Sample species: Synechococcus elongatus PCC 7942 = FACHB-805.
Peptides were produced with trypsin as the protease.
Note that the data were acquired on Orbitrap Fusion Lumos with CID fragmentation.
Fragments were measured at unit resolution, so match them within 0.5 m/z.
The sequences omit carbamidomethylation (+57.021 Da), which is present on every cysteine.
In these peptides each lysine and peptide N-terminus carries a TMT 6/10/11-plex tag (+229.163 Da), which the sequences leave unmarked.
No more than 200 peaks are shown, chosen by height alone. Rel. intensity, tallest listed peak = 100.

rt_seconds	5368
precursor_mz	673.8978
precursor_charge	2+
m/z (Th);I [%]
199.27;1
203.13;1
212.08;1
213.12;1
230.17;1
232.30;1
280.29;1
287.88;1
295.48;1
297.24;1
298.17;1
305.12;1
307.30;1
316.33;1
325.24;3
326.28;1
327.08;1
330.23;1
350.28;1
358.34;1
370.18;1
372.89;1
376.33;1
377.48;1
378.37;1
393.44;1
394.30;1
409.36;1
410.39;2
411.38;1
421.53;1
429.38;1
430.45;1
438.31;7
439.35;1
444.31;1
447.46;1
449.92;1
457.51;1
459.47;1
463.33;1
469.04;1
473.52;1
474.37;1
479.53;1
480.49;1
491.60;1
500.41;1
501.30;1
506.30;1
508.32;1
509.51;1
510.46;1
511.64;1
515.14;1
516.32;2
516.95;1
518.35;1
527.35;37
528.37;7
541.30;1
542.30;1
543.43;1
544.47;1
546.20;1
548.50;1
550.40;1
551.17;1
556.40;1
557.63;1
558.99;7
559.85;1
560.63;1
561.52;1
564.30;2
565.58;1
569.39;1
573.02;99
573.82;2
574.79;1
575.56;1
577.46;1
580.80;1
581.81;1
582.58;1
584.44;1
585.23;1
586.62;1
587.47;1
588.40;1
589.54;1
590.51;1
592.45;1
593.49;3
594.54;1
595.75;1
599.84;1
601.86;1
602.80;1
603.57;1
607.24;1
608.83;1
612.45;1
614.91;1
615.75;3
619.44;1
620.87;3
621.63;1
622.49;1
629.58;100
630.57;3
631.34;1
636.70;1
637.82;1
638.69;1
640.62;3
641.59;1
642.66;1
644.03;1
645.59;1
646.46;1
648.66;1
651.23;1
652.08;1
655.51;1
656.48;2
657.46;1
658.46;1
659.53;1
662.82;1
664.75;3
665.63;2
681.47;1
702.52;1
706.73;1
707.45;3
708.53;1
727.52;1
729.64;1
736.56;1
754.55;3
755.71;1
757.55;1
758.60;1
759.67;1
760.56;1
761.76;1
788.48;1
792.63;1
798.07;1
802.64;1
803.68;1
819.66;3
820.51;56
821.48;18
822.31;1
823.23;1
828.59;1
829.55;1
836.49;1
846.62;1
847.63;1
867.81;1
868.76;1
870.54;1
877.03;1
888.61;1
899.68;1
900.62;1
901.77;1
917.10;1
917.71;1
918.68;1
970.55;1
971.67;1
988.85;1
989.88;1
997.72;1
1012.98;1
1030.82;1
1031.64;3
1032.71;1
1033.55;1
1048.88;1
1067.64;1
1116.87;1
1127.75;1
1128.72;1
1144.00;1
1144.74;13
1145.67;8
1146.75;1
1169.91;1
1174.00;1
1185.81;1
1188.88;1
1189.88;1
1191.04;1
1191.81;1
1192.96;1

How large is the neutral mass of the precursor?
It is 1345.781 Da, since (m/z − 1.00728) × 2 gives that value.

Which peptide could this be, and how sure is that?
  SYLNIPNIIA (99%)

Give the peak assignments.
- 820.51: b5+
- 527.35: y5+
- 821.48: b5+ 13C
- 1144.74: b8+
- 1145.67: b8+ 13C
- 528.37: y5+ 13C
- 1031.64: b7+
- 593.49: b3+
- 640.62: y6+
- 707.45: b4+
- 754.55: y7+
- 1032.71: b7+ 13C
- 755.71: y7+ 13C
- 708.53: b4+ 13C
- 641.59: y6+ 13C
- 594.54: b3+ 13C